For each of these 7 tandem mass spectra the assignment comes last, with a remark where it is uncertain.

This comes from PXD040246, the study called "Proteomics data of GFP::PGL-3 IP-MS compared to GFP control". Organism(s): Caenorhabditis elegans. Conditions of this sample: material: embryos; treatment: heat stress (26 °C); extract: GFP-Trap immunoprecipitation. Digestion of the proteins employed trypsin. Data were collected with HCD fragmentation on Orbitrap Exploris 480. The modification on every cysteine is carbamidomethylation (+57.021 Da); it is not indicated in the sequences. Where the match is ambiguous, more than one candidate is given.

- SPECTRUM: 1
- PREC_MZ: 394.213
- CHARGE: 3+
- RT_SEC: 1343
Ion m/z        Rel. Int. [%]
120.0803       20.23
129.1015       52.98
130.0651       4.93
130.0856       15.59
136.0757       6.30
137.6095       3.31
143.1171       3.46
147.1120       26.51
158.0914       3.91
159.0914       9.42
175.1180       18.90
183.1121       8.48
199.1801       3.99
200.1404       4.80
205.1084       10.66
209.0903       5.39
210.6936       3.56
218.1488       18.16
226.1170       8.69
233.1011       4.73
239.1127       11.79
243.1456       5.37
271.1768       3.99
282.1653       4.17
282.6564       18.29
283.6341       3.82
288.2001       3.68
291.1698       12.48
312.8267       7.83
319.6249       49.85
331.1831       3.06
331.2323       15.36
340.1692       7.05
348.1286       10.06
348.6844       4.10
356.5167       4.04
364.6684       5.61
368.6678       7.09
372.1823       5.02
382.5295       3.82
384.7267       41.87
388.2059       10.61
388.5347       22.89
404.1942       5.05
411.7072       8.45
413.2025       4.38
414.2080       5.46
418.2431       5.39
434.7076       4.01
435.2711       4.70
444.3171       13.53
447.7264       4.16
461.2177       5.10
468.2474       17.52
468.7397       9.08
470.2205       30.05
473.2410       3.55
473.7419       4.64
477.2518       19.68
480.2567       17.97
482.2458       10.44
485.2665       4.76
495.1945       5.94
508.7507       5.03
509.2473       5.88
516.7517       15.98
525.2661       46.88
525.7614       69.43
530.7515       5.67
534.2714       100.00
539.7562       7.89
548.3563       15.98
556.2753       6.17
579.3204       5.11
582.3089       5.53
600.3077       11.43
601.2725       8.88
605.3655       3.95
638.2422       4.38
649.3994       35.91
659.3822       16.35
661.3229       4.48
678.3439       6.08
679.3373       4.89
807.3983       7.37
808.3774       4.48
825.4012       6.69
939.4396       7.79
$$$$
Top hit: LNKEDVIIAK and a calcium ion in place of two protons (+37.947 Da), position not fixed by the fragments
Confidence in the match: fairly confident, 90%
Protein match: Protein disulfide-isomerase (pdi-3, G5ED07)
Taxon: Caenorhabditis elegans
Marked peaks: y(1)-H2O at 129.1015 | y(1)-NH3 at 130.0856 | y(1) at 147.1120 | a(2) at 200.1404 | y(2) at 218.1488 | internal NK at 243.1456 | b(5)^2 at 319.6249 | y(3) at 331.2323 | y(6)-NH3^2 at 340.1692 | y(6)^2 at 348.6844 | y(9)^3 at 356.5167 | parent-H2O^3 at 388.2059 | parent-NH3^3 at 388.5347 | y(7)-H2O^2 at 404.1942 | y(7)^2 at 413.2025 | y(4) at 444.3171 | b(4)-NH3 at 468.2474 | y(8)-NH3^2 at 468.7397 | b(8)-H2O^2 at 473.2410 | y(8)^2 at 477.2518 | b(8)^2 at 482.2458 | b(4) at 485.2665 | b(9)-H2O^2 at 508.7507 | b(9)-NH3^2 at 509.2473 | y(9)-H2O^2 at 525.2661 | y(9)-NH3^2 at 525.7614 | y(9)^2 at 534.2714 | b(5) at 638.2422 | y(6)-H2O at 678.3439 | y(6)-NH3 at 679.3373 | y(7)-NH3 at 808.3774 | y(7) at 825.4012

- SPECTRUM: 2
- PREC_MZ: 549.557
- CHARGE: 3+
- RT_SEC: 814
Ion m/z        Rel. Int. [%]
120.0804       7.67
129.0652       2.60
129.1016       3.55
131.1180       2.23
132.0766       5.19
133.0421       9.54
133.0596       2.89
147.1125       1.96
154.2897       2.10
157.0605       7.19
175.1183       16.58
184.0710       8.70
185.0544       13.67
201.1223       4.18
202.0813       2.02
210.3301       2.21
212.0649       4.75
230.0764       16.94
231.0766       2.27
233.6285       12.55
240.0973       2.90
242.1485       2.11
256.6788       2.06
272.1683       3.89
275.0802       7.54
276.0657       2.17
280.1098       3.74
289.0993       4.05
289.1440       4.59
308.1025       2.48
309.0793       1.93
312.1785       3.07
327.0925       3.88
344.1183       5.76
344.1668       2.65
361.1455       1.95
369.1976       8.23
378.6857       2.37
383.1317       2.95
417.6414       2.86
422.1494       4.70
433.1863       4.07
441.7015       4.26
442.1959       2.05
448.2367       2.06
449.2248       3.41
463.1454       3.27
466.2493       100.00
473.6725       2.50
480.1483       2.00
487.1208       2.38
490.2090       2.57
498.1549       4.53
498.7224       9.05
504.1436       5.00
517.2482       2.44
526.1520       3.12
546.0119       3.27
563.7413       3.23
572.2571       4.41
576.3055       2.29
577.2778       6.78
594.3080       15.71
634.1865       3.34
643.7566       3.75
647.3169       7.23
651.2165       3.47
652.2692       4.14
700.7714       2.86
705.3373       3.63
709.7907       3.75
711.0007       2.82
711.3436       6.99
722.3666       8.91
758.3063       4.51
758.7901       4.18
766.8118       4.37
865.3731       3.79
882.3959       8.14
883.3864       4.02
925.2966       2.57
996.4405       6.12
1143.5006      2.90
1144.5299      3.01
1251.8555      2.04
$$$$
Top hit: NN[Deamidated]NCFNCQQPGHR
Confidence in the match: tentative, 50%
Other possibilities: N[Deamidated]NNCFNCQQPGHR (doubtful, 25%); NNN[Deamidated]CFNCQQPGHR (doubtful, 20%)
The peaks do not settle the modification site.
Marked peaks under the best match: F immonium at 120.0804 | C(cam) immonium at 133.0421 | y(1) at 175.1183 | a(2) at 202.0813 | b(2)-H2O at 212.0649 | b(2) at 230.0764 | y(4)^2 at 233.6285 | internal NC at 275.0802 | internal CF-CO at 280.1098 | y(5)-NH3^2 at 289.1440 | internal CF at 308.1025 | y(2) at 312.1785 | b(3)-NH3 at 327.0925 | b(3) at 344.1183 | y(3) at 369.1976 | internal NCF at 422.1494 | y(7)-NH3^2 at 433.1863 | y(7)^2 at 441.7015 | y(4)-H2O at 448.2367 | y(4)-NH3 at 449.2248 | y(4) at 466.2493 | b(4)-NH3 at 487.1208 | y(8)-NH3^2 at 490.2090 | y(8)^2 at 498.7224 | b(4) at 504.1436 | y(9)-NH3^2 at 563.7413 | y(9)^2 at 572.2571 | y(5)-NH3 at 577.2778 | y(5) at 594.3080 | b(5)-NH3 at 634.1865 | y(10)-NH3^2 at 643.7566 | b(5) at 651.2165 | y(10)^2 at 652.2692 | y(6)-NH3 at 705.3373 | y(6) at 722.3666 | y(12)^2 at 766.8118 | y(7)-NH3 at 865.3731 | y(7) at 882.3959 | b(7) at 925.2966 | y(8) at 996.4405 | y(9) at 1143.5006

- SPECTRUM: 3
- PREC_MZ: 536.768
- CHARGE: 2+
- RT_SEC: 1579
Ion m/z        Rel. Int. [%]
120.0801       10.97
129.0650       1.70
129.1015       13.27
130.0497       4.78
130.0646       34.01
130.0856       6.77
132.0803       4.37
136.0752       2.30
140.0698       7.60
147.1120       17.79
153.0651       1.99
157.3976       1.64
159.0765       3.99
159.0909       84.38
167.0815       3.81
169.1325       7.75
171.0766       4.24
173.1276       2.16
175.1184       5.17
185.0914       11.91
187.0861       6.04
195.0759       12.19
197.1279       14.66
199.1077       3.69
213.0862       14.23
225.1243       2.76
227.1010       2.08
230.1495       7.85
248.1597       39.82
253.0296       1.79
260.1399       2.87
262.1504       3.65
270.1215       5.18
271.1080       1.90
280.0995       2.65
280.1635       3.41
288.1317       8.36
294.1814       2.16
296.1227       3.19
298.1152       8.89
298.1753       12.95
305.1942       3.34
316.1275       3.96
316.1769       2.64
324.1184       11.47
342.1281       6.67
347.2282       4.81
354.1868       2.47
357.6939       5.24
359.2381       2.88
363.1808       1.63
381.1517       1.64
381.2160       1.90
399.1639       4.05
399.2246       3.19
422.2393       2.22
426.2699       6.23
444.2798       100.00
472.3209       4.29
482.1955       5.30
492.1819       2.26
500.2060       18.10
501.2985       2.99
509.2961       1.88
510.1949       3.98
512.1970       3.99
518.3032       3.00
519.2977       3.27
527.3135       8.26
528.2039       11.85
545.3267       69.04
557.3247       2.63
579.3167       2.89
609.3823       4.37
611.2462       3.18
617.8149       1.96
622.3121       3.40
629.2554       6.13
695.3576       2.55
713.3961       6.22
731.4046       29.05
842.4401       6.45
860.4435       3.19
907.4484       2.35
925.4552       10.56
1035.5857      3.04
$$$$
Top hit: ET[Dehydrated]EWTPVTK
Confidence in the match: leaning, 65%
Other possibilities: E[Dehydrated]TEWTPVTK (doubtful, 20%)
The peaks do not settle the modification site.
Protein match: Small ribosomal subunit protein uS5 (rps-2, P51403)
Taxon: Caenorhabditis elegans
Marked peaks under the best match: y(1)-H2O at 129.1015 | y(1)-NH3 at 130.0856 | y(1) at 147.1120 | W immonium at 159.0909 | internal PV-CO at 169.1325 | a(2) at 185.0914 | b(2)-H2O at 195.0759 | internal PV at 197.1279 | internal TP at 199.1077 | b(2) at 213.0862 | y(2)-H2O at 230.1495 | y(2) at 248.1597 | internal WT-CO at 260.1399 | internal WT-H2O at 270.1215 | internal TPV-H2O at 280.1635 | internal WT at 288.1317 | internal EW-H2O at 298.1152 | internal TPV at 298.1753 | internal EW at 316.1275 | b(3)-H2O at 324.1184 | b(3) at 342.1281 | y(3) at 347.2282 | y(6)-NH3^2 at 357.6939 | internal T[Dehydrated]EW-H2O at 381.1517 | internal T[Dehydrated]EW at 399.1639 | internal TPVT at 399.2246 | y(4)-H2O at 426.2699 | y(4) at 444.2798 | b(4)-H2O at 510.1949 | y(5)-H2O at 527.3135 | b(4) at 528.2039 | y(5) at 545.3267 | b(5)-H2O at 611.2462 | b(5) at 629.2554 | y(6)-H2O at 713.3961 | y(6) at 731.4046 | y(7)-H2O at 842.4401 | y(7) at 860.4435

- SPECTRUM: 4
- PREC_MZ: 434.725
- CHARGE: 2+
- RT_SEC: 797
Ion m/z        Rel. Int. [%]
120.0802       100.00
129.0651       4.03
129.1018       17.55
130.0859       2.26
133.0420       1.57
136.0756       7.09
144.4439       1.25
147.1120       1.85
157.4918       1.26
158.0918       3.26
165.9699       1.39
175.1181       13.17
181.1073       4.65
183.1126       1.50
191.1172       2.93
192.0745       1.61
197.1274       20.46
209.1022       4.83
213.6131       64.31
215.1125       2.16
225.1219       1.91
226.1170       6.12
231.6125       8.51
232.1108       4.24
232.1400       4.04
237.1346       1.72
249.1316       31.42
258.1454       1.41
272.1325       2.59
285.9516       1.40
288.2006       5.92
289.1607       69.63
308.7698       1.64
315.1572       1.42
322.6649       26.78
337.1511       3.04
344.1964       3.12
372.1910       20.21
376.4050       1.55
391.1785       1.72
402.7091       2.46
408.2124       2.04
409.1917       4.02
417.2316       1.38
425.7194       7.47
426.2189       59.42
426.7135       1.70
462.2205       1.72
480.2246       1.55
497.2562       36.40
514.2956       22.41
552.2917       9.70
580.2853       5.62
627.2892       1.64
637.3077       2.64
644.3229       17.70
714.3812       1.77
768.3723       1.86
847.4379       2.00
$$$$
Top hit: [Glu->pyro-Glu]-EIFAHGGR
Confidence in the match: leaning, 75%
Marked peaks: F immonium at 120.0802 | y(1)-NH3 at 158.0918 | y(1) at 175.1181 | internal AH-CO at 181.1073 | a(2) at 197.1274 | internal AH at 209.1022 | y(4)^2 at 213.6131 | y(2)-NH3 at 215.1125 | b(2) at 225.1219 | y(2) at 232.1400 | y(5)^2 at 249.1316 | y(3)-NH3 at 272.1325 | y(3) at 289.1607 | y(6)^2 at 322.6649 | a(3) at 344.1964 | b(3) at 372.1910 | y(4)-NH3 at 409.1917 | parent-H2O^2 at 425.7194 | y(4) at 426.2189 | y(5)-NH3 at 480.2246 | y(5) at 497.2562 | a(5) at 552.2917 | b(5) at 580.2853 | b(6) at 637.3077 | y(6) at 644.3229

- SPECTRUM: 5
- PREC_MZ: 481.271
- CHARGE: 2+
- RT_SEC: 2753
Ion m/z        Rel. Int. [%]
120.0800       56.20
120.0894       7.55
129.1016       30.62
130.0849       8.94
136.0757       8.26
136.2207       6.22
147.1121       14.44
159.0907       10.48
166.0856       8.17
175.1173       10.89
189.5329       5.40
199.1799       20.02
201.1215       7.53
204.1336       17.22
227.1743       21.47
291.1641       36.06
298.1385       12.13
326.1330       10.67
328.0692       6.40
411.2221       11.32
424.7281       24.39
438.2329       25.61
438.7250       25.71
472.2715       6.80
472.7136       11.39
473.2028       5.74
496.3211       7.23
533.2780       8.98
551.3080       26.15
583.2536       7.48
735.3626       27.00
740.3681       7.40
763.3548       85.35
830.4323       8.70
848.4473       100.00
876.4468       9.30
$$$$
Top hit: LLSD[Dehydrated]LFSGK
Confidence in the match: tentative, 50%
Other possibilities: LLS[Dehydrated]DLFSGK (tentative, 40%)
The peaks do not settle the modification site.
Protein match: Heat shock protein hsp-1 (hsp-1, P09446)
Taxon: Caenorhabditis elegans
Marked peaks under the best match: F immonium at 120.0800 | y(1)-H2O at 129.1016 | y(1)-NH3 at 130.0849 | y(1) at 147.1121 | a(2) at 199.1799 | internal LS at 201.1215 | y(2) at 204.1336 | b(2) at 227.1743 | y(3) at 291.1641 | internal LSD[Dehydrated] at 298.1385 | b(4) at 411.2221 | y(8)^2 at 424.7281 | y(4) at 438.2329 | y(7) at 735.3626 | y(8)-H2O at 830.4323 | y(8) at 848.4473

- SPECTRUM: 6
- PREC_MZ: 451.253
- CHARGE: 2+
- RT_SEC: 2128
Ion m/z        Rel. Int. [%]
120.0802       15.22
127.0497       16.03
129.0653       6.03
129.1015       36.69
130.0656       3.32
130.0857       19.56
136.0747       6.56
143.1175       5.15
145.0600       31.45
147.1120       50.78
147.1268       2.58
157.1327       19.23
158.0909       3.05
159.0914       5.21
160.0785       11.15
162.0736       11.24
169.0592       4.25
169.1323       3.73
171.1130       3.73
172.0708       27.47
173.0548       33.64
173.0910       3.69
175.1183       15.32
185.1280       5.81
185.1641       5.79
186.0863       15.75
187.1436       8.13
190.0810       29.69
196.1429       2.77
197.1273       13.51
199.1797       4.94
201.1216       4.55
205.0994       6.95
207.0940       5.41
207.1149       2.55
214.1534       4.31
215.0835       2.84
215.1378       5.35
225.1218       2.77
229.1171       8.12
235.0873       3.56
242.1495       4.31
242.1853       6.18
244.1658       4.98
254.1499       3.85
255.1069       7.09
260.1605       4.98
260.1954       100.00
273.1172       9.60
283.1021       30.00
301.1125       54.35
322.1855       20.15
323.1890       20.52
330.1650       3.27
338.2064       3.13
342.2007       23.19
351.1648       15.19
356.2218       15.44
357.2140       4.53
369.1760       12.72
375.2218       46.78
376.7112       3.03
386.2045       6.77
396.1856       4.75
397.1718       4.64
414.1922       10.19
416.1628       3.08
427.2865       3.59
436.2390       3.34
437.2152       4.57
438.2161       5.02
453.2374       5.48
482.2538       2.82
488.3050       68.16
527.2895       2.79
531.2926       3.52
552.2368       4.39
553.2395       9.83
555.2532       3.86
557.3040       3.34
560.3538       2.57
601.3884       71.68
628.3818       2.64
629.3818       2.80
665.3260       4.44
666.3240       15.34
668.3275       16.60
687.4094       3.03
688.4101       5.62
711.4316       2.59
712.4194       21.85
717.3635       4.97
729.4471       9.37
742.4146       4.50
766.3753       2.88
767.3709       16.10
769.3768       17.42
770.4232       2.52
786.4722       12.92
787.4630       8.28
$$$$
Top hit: N[Deamidated]GQIIDLK
Confidence in the match: confident, 98%
Calculated mass: 900.4916 Da
Bond coverage: 7 of 7
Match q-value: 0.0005
Protein match: 26S proteasome non-ATPase regulatory subunit 13 (rpn-9, Q22253)
Taxon: Caenorhabditis elegans
Order taken from the database: none
Marked peaks: y(1)-H2O at 129.1015 | y(1)-NH3 at 130.0857 | a(2) at 145.0600 | y(1) at 147.1120 | internal GQ-CO at 158.0909 | b(2) at 173.0548 | internal GQ at 186.0863 | internal ID-CO at 201.1216 | internal QI-CO at 214.1534 | internal ID at 229.1171 | internal QI at 242.1495 | y(2)-H2O at 242.1853 | y(2) at 260.1954 | a(3) at 273.1172 | b(3)-H2O at 283.1021 | b(3) at 301.1125 | internal IID at 342.2007 | y(6)-H2O^2 at 356.2218 | y(3)-H2O at 357.2140 | y(3) at 375.2218 | a(4) at 386.2045 | b(4)-H2O at 396.1856 | b(4)-NH3 at 397.1718 | b(4) at 414.1922 | y(4) at 488.3050 | y(5) at 601.3884 | y(6)-H2O at 711.4316 | y(6)-NH3 at 712.4194 | y(6) at 729.4471 | y(7) at 786.4722

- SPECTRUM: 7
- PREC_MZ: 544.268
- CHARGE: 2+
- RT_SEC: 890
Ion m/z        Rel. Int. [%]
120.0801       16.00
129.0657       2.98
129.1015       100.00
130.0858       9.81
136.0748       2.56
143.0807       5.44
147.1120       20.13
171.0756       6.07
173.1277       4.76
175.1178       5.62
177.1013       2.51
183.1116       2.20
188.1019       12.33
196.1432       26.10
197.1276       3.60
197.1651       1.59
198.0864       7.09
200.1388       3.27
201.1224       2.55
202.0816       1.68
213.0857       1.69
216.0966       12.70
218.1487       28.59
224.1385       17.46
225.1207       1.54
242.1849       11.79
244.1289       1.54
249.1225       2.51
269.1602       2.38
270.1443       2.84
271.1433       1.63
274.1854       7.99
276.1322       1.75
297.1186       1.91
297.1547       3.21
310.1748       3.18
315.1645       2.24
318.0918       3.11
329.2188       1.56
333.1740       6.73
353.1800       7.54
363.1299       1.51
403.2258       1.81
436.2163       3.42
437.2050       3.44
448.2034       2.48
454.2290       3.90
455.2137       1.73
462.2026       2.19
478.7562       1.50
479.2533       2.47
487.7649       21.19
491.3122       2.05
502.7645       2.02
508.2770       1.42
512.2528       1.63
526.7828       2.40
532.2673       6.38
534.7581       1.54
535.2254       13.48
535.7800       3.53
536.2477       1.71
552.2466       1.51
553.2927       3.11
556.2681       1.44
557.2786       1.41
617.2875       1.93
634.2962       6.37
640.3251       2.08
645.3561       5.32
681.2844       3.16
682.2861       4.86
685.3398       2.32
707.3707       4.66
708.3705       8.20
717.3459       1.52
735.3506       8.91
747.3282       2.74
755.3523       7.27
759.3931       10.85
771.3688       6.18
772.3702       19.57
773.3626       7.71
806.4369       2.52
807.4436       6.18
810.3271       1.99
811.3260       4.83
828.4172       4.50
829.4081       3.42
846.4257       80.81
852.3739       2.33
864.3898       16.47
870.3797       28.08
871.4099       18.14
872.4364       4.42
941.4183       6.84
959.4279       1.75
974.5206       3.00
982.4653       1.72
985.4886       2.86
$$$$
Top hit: QLE[Dehydrated]TVSDDAK
Confidence in the match: doubtful, 35%
Marked peaks: y(1)-H2O at 129.1015 | y(1)-NH3 at 130.0858 | y(1) at 147.1120 | y(2)-H2O at 200.1388 | y(2)-NH3 at 201.1224 | y(2) at 218.1487 | b(2)-H2O at 224.1385 | b(2)-NH3 at 225.1207 | y(3)-H2O at 315.1645 | internal SDD at 318.0918 | y(3) at 333.1740 | b(3) at 353.1800 | b(4)-H2O at 436.2163 | b(4)-NH3 at 437.2050 | y(4) at 448.2034 | b(4) at 454.2290 | y(5) at 535.2254 | b(5) at 553.2927 | y(6) at 634.2962 | b(6) at 640.3251 | y(7)-H2O at 717.3459 | y(7) at 735.3506 | b(7) at 755.3523 | b(8)-H2O at 852.3739 | b(8) at 870.3797 | b(9) at 941.4183